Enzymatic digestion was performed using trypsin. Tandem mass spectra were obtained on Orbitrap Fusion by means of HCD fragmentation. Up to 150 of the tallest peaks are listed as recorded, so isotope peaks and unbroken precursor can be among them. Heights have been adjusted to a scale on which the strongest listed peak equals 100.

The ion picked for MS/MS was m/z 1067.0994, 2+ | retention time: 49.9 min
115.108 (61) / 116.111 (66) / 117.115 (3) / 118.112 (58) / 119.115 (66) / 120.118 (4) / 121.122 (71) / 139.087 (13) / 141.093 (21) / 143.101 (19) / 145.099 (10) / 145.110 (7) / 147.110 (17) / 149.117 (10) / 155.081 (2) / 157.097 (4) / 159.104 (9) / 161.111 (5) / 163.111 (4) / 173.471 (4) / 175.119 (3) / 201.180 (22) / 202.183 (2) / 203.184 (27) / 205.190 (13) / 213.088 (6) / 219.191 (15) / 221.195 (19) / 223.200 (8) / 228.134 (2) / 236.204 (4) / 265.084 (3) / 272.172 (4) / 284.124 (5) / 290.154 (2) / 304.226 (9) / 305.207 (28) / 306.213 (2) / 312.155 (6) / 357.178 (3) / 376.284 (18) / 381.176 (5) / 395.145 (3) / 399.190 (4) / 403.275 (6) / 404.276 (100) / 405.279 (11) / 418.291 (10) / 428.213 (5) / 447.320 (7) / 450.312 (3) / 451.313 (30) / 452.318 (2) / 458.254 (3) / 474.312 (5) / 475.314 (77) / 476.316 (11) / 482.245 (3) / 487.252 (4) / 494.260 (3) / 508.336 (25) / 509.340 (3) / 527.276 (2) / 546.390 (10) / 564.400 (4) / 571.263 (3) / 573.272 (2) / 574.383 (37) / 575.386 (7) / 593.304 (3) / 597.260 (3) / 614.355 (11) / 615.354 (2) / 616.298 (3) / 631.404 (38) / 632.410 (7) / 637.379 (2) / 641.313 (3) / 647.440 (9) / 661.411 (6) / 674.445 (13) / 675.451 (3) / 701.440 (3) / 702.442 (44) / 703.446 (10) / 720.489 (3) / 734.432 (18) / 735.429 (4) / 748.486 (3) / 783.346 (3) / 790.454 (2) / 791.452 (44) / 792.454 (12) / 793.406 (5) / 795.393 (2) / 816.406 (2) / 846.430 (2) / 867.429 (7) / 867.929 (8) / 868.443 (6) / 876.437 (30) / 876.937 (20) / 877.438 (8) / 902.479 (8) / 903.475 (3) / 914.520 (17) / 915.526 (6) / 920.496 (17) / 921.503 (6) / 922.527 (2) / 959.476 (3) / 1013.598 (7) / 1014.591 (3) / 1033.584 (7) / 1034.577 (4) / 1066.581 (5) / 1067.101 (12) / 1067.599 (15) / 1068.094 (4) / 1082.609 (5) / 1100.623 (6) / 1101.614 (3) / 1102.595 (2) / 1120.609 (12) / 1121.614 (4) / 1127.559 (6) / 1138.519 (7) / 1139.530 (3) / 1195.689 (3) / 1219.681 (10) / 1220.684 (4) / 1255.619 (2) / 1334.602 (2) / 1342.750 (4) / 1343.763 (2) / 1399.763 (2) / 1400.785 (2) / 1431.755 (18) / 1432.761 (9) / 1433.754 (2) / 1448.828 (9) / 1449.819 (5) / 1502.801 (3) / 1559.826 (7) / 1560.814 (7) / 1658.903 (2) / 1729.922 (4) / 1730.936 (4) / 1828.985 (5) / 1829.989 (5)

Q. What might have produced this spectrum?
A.
#1 (+304.21)-VAVGAPDVSIEGPEGK(+304.21) | secure

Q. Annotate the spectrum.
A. y_1 (451.313), y_2 (508.336), y_3 (637.379), y_4 (734.432), y_5 (791.452), y_6 (920.496), y_7 (1033.584), y_8 (1120.609), y_9 (1219.681), y_11 (1431.755), y_12 (1502.801), y_13 (1559.826), y_14 (1658.903), y_15 (1729.922), b_1 (404.276), b_2 (475.314), b_3 (574.383), b_4 (631.404), b_5 (702.442), b_7 (914.520), b_8 (1013.598), b_9 (1100.623), b_11 (1342.750), b_12 (1399.763), y_6-H2O (902.479), y_8-H2O (1102.595), b_9-H2O (1082.609), b_10-H2O (1195.689), a_1 (376.284), a_2 (447.320), a_3 (546.390), a_5 (674.445), parent++ (1067.101), GP internal (155.081), VG internal (157.097), PD internal (213.088), AVG internal (228.134), APD internal (284.124), PDV internal (312.155), PDVSIE internal (641.313), tag reporter (115.108), tag reporter (116.111), tag reporter (117.115), tag reporter (118.112), tag reporter (119.115), tag reporter (120.118), tag reporter (121.122), b_1 13C (405.279), y_1 13C (452.318), b_2 13C (476.316), y_2 13C (509.340), b_3 13C (575.386), b_4 13C (632.410), a_5 13C (675.451), b_5 13C (703.446), y_4 13C (735.429), y_5 13C (792.454), y_6-H2O 13C (903.475), b_7 13C (915.526), y_6 13C (921.503), parent++ 13C (1067.599), parent++ 13C2 (1068.094), y_8 13C (1121.614), y_9 13C (1220.684), b_11 13C (1343.763), y_11 13C (1432.761), y_11 13C2 (1433.754), y_15 13C (1730.936)